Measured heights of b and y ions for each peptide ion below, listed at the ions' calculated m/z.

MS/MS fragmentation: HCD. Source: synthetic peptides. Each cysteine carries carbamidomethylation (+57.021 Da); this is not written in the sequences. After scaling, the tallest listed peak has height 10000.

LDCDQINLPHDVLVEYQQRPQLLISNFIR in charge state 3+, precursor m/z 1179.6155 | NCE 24
#1 175.119 Th / 274 y1
#2 504.176 Th / 274 b4
#3 632.234 Th / 1096 b5
#4 742.938 Th / 137 y12++
#5 745.319 Th / 1096 b6
#6 859.361 Th / 685 b7
#7 888.499 Th / 685 y14++
#8 953.021 Th / 1233 y15++
#9 972.445 Th / 2192 b8
#10 1002.555 Th / 411 y16++
#11 1059.097 Th / 959 y17++
#12 1108.631 Th / 548 y18++
#13 1166.145 Th / 548 y19++
#14 1169.068 Th / 274 b19++
#15 1200.710 Th / 137 y10
#16 1234.674 Th / 274 y20++
#17 1283.200 Th / 10000 y21++
#18 1321.584 Th / 274 b11
#19 1339.742 Th / 1096 y22++
#20 1396.764 Th / 3425 y23++
#21 1420.653 Th / 274 b12
#22 1453.306 Th / 685 y24++
#23 1574.849 Th / 137 y26++
#24 1632.805 Th / 274 b14

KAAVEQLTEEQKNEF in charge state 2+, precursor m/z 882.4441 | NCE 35
#1 166.086 Th / 1740 y1
#2 200.139 Th / 4347 b2
#3 271.176 Th / 7394 b3
#4 295.129 Th / 435 y2
#5 370.245 Th / 10000 b4
#6 409.172 Th / 1740 y3
#7 499.287 Th / 5653 b5
#8 537.267 Th / 8694 y4
#9 627.346 Th / 4782 b6
#10 665.325 Th / 1740 y5
#11 735.383 Th / 4347 b13++
#12 740.430 Th / 7829 b7
#13 794.368 Th / 1304 y6
#14 799.905 Th / 1740 b14++
#15 841.478 Th / 3479 b8
#16 923.411 Th / 1304 y7
#17 970.520 Th / 3915 b9
#18 1024.458 Th / 1304 y8
#19 1099.563 Th / 4347 b10
#20 1137.542 Th / 870 y9
#21 1227.622 Th / 3479 b11
#22 1355.717 Th / 435 b12

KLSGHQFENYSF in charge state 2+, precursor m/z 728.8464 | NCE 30
#1 166.086 Th / 4600 y1
#2 242.186 Th / 800 b2
#3 253.118 Th / 6699 y2
#4 326.182 Th / 400 b6++
#5 329.218 Th / 400 b3
#6 386.240 Th / 400 b4
#7 399.716 Th / 800 b7++
#8 416.182 Th / 700 y3
#9 464.238 Th / 2500 b8++
#10 521.259 Th / 10000 b9++
#11 523.299 Th / 2200 b5
#12 530.225 Th / 200 y4
#13 602.791 Th / 6699 b10++
#14 646.307 Th / 3799 b11++
#15 651.357 Th / 2700 b6
#16 659.267 Th / 200 y5
#17 798.426 Th / 1600 b7
#18 927.468 Th / 2500 b8
#19 1041.511 Th / 4800 b9
#20 1071.453 Th / 100 y8
#21 1204.575 Th / 2100 b10
#22 1215.506 Th / 600 y10
#23 1291.607 Th / 400 b11
#24 1328.591 Th / 100 y11

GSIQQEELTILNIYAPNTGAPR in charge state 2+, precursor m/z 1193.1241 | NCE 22
#1 272.172 Th / 1801 y2
#2 343.209 Th / 200 y3
#3 400.230 Th / 400 y4
#4 501.278 Th / 200 y5
#5 514.262 Th / 300 b5
#6 643.305 Th / 200 b6
#7 712.374 Th / 10000 y7
#8 772.347 Th / 800 b7
#9 783.411 Th / 5400 y8
#10 885.431 Th / 1300 b8
#11 946.474 Th / 5898 y9
#12 986.479 Th / 1300 b9
#13 1059.558 Th / 2100 y10
#14 1099.563 Th / 2100 b10
#15 1173.601 Th / 4900 y11
#16 1212.647 Th / 1801 b11
#17 1286.685 Th / 6802 y12
#18 1326.690 Th / 900 b12
#19 1399.769 Th / 1801 y13
#20 1439.774 Th / 3401 b13
#21 1500.817 Th / 2200 y14
#22 1602.837 Th / 1500 b14
#23 1613.901 Th / 700 y15
#24 1673.875 Th / 2800 b15
#25 1742.944 Th / 500 y16
#26 1871.986 Th / 400 y17

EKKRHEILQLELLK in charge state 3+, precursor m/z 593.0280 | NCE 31
#1 147.113 Th / 8999 y1
#2 260.197 Th / 4500 y2
#3 340.204 Th / 500 b5++
#4 373.281 Th / 3000 y3
#5 404.725 Th / 1500 b6++
#6 461.267 Th / 3999 b7++
#7 502.324 Th / 1500 y4
#8 517.809 Th / 3501 b8++
#9 542.341 Th / 500 b4
#10 581.838 Th / 3999 b9++
#11 615.408 Th / 3501 y5
#12 618.372 Th / 1000 y10++
#13 638.380 Th / 5498 b10++
#14 679.400 Th / 500 b5
#15 696.422 Th / 2000 y11++
#16 702.902 Th / 10000 b11++
#17 743.466 Th / 4500 y6
#18 759.444 Th / 8501 b12++
#19 760.470 Th / 7002 y12++
#20 808.442 Th / 500 b6
#21 815.986 Th / 4500 b13++
#22 856.550 Th / 6499 y7
#23 921.526 Th / 500 b7
#24 969.634 Th / 1500 y8
#25 1034.611 Th / 500 b8
#26 1098.677 Th / 1000 y9

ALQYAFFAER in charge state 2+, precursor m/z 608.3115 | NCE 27
#1 175.119 Th / 700 y1
#2 185.128 Th / 2700 b2
#3 304.162 Th / 600 y2
#4 313.187 Th / 3799 b3
#5 335.171 Th / 200 y5++
#6 370.690 Th / 200 y6++
#7 375.199 Th / 1700 y3
#8 476.250 Th / 800 b4
#9 516.251 Th / 1000 y8++
#10 522.267 Th / 3701 y4
#11 547.287 Th / 600 b5
#12 572.793 Th / 200 y9++
#13 669.336 Th / 5298 y5
#14 694.356 Th / 200 b6
#15 740.373 Th / 6602 y6
#16 903.436 Th / 10000 y7
#17 1031.495 Th / 3501 y8

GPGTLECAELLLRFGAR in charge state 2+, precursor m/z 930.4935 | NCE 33
#1 155.081 Th / 3201 b2
#2 175.119 Th / 10000 y1
#3 212.103 Th / 3799 b3
#4 246.156 Th / 800 y2
#5 303.178 Th / 2500 y3
#6 313.151 Th / 3401 b4
#7 426.235 Th / 1500 b5
#8 450.246 Th / 6001 y4
#9 473.303 Th / 1801 y8++
#10 555.277 Th / 1700 b6
#11 606.347 Th / 800 y5
#12 653.358 Th / 8901 y11++
#13 717.880 Th / 1600 y12++
#14 719.431 Th / 600 y6
#15 774.422 Th / 2500 y13++
#16 824.946 Th / 2200 y14++
#17 832.515 Th / 800 y7
#18 853.456 Th / 5498 y15++
#19 901.983 Th / 3701 y16++
#20 915.388 Th / 1200 b9
#21 945.599 Th / 2500 y8
#22 1028.472 Th / 1100 b10
#23 1141.556 Th / 1100 b11
#24 1145.679 Th / 1400 y10
#25 1305.710 Th / 1899 y11
#26 1410.741 Th / 1400 b13
#27 1434.752 Th / 1000 y12
#28 1685.868 Th / 1700 b16
#29 1705.905 Th / 800 y15

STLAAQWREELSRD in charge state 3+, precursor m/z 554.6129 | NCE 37
#1 134.045 Th / 1100 y1
#2 189.087 Th / 1801 b2
#3 290.146 Th / 200 y2
#4 302.171 Th / 300 b3
#5 377.178 Th / 300 y3
#6 452.728 Th / 400 y7++
#7 490.262 Th / 700 y4
#8 545.767 Th / 1300 y8++
#9 609.797 Th / 900 y9++
#10 619.305 Th / 700 y5
#11 645.315 Th / 4800 y10++
#12 680.834 Th / 10000 y11++
#13 737.376 Th / 7300 y12++
#14 748.347 Th / 700 y6
#15 787.900 Th / 300 y13++

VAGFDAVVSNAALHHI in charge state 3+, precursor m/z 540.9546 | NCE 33
#1 132.102 Th / 500 y1
#2 171.113 Th / 10000 b2
#3 228.134 Th / 2600 b3
#4 260.156 Th / 100 y4++
#5 269.161 Th / 5498 y2
#6 295.674 Th / 200 y5++
#7 331.193 Th / 300 y6++
#8 375.203 Th / 200 b4
#9 388.214 Th / 1300 y7++
#10 406.220 Th / 7100 y3
#11 431.730 Th / 1300 y8++
#12 481.264 Th / 1500 y9++
#13 490.230 Th / 4500 b5
#14 519.304 Th / 2900 y4
#15 530.799 Th / 900 y10++
#16 561.267 Th / 3899 b6
#17 566.317 Th / 1801 y11++
#18 590.341 Th / 3501 y5
#19 623.831 Th / 1300 y12++
#20 660.335 Th / 2200 b7
#21 661.378 Th / 2500 y6
#22 697.365 Th / 400 y13++
#23 725.875 Th / 1400 y14++
#24 759.404 Th / 300 b8
#25 761.394 Th / 1400 y15++
#26 775.421 Th / 2800 y7
#27 846.436 Th / 200 b9
#28 862.453 Th / 9800 y8
#29 961.521 Th / 8999 y9
#30 1060.590 Th / 2600 y10
#31 1131.627 Th / 700 y11
#32 1246.654 Th / 600 y12

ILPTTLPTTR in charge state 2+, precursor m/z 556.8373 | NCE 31
#1 175.119 Th / 200 y1
#2 227.175 Th / 1500 b2
#3 377.214 Th / 500 y3
#4 395.227 Th / 700 y7++
#5 443.753 Th / 10000 y8++
#6 474.267 Th / 5601 y4
#7 500.295 Th / 300 y9++
#8 587.351 Th / 1500 y5
#9 688.399 Th / 5498 y6
#10 789.446 Th / 3501 y7
#11 886.499 Th / 8901 y8

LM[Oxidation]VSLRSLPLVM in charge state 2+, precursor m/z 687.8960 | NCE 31
#1 150.058 Th / 3799 y1
#2 249.127 Th / 5498 y2
#3 261.127 Th / 3401 b2
#4 360.195 Th / 1000 b3
#5 362.211 Th / 200 y3
#6 402.226 Th / 1100 b7++
#7 458.768 Th / 4199 b8++
#8 459.264 Th / 4800 y4
#9 507.294 Th / 9600 b9++
#10 563.836 Th / 3999 b10++
#11 613.370 Th / 1100 b11++
#12 716.412 Th / 400 b6
#13 803.444 Th / 1000 b7
#14 815.481 Th / 500 y7
#15 916.528 Th / 10000 b8
#16 928.565 Th / 300 y8
#17 1013.581 Th / 500 b9
#18 1015.597 Th / 1801 y9
#19 1114.665 Th / 3999 y10
#20 1126.665 Th / 9502 b10
#21 1225.734 Th / 1700 b11

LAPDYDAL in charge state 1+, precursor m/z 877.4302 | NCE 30
#1 185.128 Th / 700 b2
#2 203.139 Th / 1000 y2
#3 318.166 Th / 300 y3
#4 397.208 Th / 300 b4
#5 481.229 Th / 800 y4
#6 560.271 Th / 500 b5
#7 675.298 Th / 2000 b6
#8 693.309 Th / 10000 y6
#9 746.336 Th / 400 b7
#10 764.346 Th / 800 y7

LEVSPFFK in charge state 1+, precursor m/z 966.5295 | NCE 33
#1 147.113 Th / 400 y1
#2 243.134 Th / 2100 b2
#3 294.181 Th / 3301 y2
#4 342.202 Th / 700 b3
#5 429.234 Th / 800 b4
#6 441.250 Th / 1100 y3
#7 526.287 Th / 400 b5
#8 538.302 Th / 10000 y4
#9 625.334 Th / 3301 y5
#10 673.356 Th / 600 b6
#11 724.403 Th / 1600 y6
#12 820.424 Th / 400 b7
#13 853.445 Th / 300 y7

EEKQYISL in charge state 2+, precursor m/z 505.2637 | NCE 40
#1 132.102 Th / 8501 y1
#2 219.134 Th / 10000 y2
#3 259.092 Th / 300 b2
#4 387.187 Th / 800 b3
#5 515.246 Th / 1700 b4
#6 678.309 Th / 1500 b5
#7 751.435 Th / 200 y6
#8 791.393 Th / 100 b6